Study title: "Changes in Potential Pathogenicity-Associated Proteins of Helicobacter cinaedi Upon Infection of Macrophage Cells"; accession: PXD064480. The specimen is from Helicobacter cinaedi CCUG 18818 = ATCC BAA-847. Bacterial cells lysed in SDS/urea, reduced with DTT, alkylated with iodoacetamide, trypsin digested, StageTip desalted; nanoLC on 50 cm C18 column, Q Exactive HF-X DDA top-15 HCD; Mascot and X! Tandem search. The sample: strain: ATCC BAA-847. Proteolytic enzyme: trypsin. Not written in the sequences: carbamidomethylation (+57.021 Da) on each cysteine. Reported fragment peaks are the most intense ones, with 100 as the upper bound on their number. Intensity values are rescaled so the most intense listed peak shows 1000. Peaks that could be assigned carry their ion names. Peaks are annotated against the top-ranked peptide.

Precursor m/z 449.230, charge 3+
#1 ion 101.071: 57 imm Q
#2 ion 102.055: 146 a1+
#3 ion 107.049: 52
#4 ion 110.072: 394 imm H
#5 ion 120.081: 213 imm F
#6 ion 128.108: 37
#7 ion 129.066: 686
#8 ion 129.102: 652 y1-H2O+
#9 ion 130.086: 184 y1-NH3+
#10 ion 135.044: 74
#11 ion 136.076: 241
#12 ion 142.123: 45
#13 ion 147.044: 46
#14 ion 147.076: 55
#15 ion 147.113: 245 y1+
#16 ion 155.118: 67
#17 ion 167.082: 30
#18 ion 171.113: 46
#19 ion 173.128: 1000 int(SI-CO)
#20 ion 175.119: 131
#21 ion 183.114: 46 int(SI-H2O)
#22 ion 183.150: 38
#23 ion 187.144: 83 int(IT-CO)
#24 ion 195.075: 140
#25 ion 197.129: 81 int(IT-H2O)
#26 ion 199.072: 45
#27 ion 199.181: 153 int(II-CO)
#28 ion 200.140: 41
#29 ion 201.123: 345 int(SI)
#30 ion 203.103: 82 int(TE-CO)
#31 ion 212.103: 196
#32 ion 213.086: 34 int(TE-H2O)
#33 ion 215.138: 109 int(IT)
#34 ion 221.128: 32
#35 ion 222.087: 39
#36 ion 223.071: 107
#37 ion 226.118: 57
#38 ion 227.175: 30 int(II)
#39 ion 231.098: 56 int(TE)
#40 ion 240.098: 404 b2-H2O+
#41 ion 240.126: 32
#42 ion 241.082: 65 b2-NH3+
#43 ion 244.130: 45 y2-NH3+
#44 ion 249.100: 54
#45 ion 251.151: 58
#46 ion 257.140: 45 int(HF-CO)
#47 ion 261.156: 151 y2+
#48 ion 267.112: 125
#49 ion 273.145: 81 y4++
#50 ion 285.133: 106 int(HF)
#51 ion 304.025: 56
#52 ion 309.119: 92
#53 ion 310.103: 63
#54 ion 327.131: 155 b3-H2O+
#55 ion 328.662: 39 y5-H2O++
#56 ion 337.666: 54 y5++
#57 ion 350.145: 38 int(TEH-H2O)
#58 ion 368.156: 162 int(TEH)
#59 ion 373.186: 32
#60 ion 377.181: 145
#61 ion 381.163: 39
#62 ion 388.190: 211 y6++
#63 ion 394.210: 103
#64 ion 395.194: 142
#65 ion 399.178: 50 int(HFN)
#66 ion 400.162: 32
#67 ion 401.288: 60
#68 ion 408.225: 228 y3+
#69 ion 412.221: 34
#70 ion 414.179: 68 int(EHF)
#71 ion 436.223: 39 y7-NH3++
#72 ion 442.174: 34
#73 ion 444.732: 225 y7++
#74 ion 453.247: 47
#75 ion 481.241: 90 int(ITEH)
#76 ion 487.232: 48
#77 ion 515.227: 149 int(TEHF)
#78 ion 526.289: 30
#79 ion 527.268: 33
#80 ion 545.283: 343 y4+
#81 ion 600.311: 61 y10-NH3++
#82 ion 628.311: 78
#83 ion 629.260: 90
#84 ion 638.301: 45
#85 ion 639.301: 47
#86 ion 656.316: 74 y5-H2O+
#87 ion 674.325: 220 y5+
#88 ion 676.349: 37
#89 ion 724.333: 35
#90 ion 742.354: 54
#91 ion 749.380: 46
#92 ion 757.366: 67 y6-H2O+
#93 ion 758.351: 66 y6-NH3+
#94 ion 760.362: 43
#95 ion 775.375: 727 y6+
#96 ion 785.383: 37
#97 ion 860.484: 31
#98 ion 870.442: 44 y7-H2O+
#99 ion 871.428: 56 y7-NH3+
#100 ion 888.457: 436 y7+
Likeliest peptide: EQSIITEHFNK (near certain)
Modifications: none | Monoisotopic mass: 1344.6674 Da | Share of listed intensity explained: 68% | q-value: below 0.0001 | Source protein: SurA N-terminal domain protein (HCBAA847_0159, A0AAI8MLA8) | Position in protein: 254-264 | Organism: Helicobacter cinaedi | Stretches of unproven order: E1-I4